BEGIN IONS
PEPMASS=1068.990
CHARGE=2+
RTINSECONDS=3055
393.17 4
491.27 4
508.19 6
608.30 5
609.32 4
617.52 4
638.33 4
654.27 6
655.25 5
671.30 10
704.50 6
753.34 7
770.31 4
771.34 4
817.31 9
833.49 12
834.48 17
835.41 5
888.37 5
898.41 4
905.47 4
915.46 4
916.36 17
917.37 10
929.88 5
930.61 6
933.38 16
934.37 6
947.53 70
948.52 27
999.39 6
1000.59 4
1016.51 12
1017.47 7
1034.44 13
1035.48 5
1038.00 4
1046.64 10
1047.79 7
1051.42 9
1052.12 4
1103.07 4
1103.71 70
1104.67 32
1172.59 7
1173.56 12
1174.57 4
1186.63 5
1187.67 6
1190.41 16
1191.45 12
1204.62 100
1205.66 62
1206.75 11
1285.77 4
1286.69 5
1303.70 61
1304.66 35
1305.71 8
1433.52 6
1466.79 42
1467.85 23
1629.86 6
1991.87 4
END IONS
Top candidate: YDNDYYVTGVNESNATALK
Estimated confidence: almost certain, 99%
Molecular formula: C93H137N23O35 | Calculated monoisotopic mass: 2135.9647 Da | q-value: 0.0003 | Organism: Butyrivibrio fibrisolvens | Stretches of unproven order: Y1-N3, N14-K19
Fragment assignments: y12 = 1204.62 | y9 = 947.53 | y11 = 1103.71 | y12 isotope = 1205.66 | y13 = 1303.70 | y14 = 1466.79 | y11 isotope = 1104.67 | y9 isotope = 948.52 | y14 isotope = 1467.85 | b6 = 834.48 | b7-NH3 = 916.36 | b7 = 933.38 | b10 = 1190.41 | b8 = 1034.44 | b10 isotope = 1191.45 | y8 = 833.49 | b10-NH3 = 1173.56 | b8-H2O = 1016.51 | y10 = 1046.64 | b7-NH3 isotope = 917.37 | b5 = 671.30 | b6-NH3 = 817.31 | y10 isotope = 1047.79 | b10-H2O = 1172.59 | b4 = 508.19 | y7 = 704.50 | b7 isotope = 934.37 | y15 = 1629.86 | y12-NH3 = 1187.67 | b5-NH3 = 654.27 | b12 = 1433.52 | y12-H2O = 1186.63 | b6 isotope = 835.41 | b8 isotope = 1035.48 | b7-H2O = 915.46 | y6 = 617.52 | y13-H2O = 1285.77 | b10-NH3 isotope = 1174.57 | a7 = 905.47 | b3 = 393.17 | b4-NH3 = 491.27

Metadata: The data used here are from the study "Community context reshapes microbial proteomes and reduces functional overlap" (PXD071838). The protease used was trypsin. MS2 fragmentation method: CID. Low-resolution MS/MS; allow 0.5 m/z on fragment masses.